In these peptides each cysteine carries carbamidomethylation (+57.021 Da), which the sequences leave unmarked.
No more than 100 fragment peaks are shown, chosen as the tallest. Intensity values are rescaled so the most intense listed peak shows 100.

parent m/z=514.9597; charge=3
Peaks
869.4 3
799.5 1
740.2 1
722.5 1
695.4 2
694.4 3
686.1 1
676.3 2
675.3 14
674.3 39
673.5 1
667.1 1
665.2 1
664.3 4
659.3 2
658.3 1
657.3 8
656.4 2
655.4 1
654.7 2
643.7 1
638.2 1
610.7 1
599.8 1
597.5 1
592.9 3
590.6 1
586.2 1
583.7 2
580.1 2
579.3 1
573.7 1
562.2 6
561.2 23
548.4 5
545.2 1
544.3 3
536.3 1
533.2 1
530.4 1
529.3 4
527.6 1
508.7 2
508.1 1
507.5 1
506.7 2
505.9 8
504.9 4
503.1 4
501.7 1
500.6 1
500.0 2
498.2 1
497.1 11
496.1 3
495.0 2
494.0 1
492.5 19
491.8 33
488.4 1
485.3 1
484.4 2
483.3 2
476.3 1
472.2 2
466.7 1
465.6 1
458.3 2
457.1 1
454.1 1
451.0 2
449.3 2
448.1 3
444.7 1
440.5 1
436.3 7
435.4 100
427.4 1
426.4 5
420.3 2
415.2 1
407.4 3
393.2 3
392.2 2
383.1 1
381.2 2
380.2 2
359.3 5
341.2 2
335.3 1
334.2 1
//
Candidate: AYNVLIPDQGIALR [0.99]
Modified residues: none; Calculated monoisotopic mass: 1541.8566 Da; Share of listed intensity explained: 59%; Bonds covered: 5 of 13; Protein's organism: Ceratopteris richardii; Precursor neutral mass: 1541.857 Da; Residues the ladder does not order: A1-V4, P7-Q9, G10-I11, A12-R14
Ion assignments: 359.3 = y3; 529.3 = y5; 869.4 = y8; 435.4 = y8 2+; 491.8 = y9 2+; 548.4 = y10 2+; 448.1 = b4; 561.2 = b5; 674.3 = b6; 592.9 = b11 2+; 544.3 = b5-NH3; 530.4 = y5 M+1; 562.2 = b5 M+1; 675.3 = b6 M+1

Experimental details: The sample was taken from Ceratopteris richardii. The digest was prepared with trypsin. Instrument = Orbitrap Fusion. Low-resolution MS/MS; allow 0.5 m/z on fragment masses.